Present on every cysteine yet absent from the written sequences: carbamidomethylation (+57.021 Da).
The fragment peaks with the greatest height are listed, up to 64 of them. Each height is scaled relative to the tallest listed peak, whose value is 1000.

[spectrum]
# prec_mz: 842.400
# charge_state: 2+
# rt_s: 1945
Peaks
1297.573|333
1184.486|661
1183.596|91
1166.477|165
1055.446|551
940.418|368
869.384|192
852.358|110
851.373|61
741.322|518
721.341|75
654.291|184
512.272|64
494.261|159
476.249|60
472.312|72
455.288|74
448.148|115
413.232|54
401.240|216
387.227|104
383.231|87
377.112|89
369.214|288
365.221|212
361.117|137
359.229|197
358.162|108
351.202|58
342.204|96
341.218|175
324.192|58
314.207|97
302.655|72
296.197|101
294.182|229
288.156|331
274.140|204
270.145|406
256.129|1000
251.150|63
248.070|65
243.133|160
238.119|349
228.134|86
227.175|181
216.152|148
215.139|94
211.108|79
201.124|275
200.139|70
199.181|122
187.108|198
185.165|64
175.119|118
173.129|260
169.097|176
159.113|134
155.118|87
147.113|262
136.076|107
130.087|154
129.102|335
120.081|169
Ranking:
1. VSSLLEDAQSCEAFK | 99%
Molecular formula: C71H114N18O27S; Calculated monoisotopic mass: 1682.7822 Da; Share of listed intensity explained: 82%; Cleavages seen: 13 of 14; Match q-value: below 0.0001; Organism: Echinococcus multilocularis; Observed mass: 1682.785 Da; Order not shown by the fragments: V1-S2
Interpreted peaks: 120.081 [imm(F)]; 129.102 [y1-18]; 130.087 [y1-17]; 147.113 [y1]; 159.113 [a2]; 169.097 [b2-18]; 173.129 [internal-SL-28]; 187.108 [b2]; 199.181 [internal-LL-28]; 201.124 [internal-SL]; 215.139 [internal-LE-28]; 227.175 [internal-LL]; 243.133 [internal-LE]; 248.070 [internal-SC]; 256.129 [b3-18]; 270.145 [internal-SSL-18]; 274.140 [b3]; 288.156 [internal-SSL]; 294.182 [y2]; 296.197 [internal-SLL-18]; 314.207 [internal-SLL]; 358.162 [internal-LED]; 359.229 [a4]; 361.117 [internal-CEA]; 365.221 [y3]; 369.214 [b4-18]; 377.112 [internal-SCE]; 387.227 [b4]; 401.240 [internal-SSLL]; 448.148 [internal-SCEA]; 476.249 [y4-18]; 494.261 [y4]; 654.291 [y5]; 741.322 [y6]; 851.373 [y7-18]; 852.358 [y7-17]; 869.384 [y7]; 940.418 [y8]; 1055.446 [y9]; 1166.477 [y10-18]; 1184.486 [y10]; 1297.573 [y11]

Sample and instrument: Organism: Echinococcus multilocularis. The study characterises the proteome of in vitro grown Echinococcus multilocularis metacestodes, comparing vesicle tissue, vesicle fluid and conditioned culture medium, plus vesicle fluid from infected mice, and uses targeted proteomics to follow uptake of HA-tagged antigen B subunits. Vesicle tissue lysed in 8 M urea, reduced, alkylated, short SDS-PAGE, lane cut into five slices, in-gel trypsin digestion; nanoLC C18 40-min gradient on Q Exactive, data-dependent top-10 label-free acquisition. Sample details: material: metacestode vesicle tissue; method: nanoLC C18, Q Exactive, data-dependent label-free. Protein cleavage by trypsin. Method used for fragmentation: HCD.